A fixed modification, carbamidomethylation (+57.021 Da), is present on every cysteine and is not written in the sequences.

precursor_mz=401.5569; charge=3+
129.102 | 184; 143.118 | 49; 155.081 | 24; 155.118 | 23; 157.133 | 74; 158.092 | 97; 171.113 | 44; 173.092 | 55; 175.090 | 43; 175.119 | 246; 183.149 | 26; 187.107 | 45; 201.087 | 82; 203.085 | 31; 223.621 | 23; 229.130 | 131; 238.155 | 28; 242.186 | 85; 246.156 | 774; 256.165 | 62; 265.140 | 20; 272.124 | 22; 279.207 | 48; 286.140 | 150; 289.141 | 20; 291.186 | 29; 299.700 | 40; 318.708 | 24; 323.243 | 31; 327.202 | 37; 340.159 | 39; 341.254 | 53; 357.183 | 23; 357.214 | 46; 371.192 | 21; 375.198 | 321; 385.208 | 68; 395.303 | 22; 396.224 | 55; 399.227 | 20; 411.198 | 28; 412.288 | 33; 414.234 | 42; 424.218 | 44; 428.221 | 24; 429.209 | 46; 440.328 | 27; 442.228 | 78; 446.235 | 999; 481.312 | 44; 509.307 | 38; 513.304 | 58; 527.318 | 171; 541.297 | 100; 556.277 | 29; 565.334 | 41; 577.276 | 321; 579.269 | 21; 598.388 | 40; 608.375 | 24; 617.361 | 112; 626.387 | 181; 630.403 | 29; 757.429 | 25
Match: LKVADVMAEAR
Confidence in the match: confident, 98%
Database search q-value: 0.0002 | Neutral mass: 1201.649 Da | Order not fixed by the main ion series: L1-K2
Fragment annotation:
y4 446.235
y2 246.156
y3 375.198
y5 577.276
y1 175.119
b6 626.387
b5 527.318
int. VAD 286.140
y2-NH3 229.130
y1-NH3 158.092
b2 242.186
int. AE 201.087
int. VADV 385.208
int. AE-CO 173.092
b3 341.254
int. VA-CO 143.118
y4-NH3 429.209
int. VA 171.113
int. MA-CO 175.090
int. KVAD 414.234
a6 598.388
b5-H2O 509.307
b4 412.288
int. MA 203.085
b3-H2O 323.243
b7 757.429
y4-H2O 428.221
b6-H2O 608.375
y3-H2O 357.183
y4++ 223.621
int. AEA 272.124
y5++ 289.141

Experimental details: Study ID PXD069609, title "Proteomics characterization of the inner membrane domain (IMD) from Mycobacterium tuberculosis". The specimen is from Mycobacterium tuberculosis TBR27. Conditions of this sample: material: inner membrane domain fraction; medium: Middlebrook 7H9 with OADC. Proteolytic enzyme: trypsin. Note that the instrument was Q Exactive.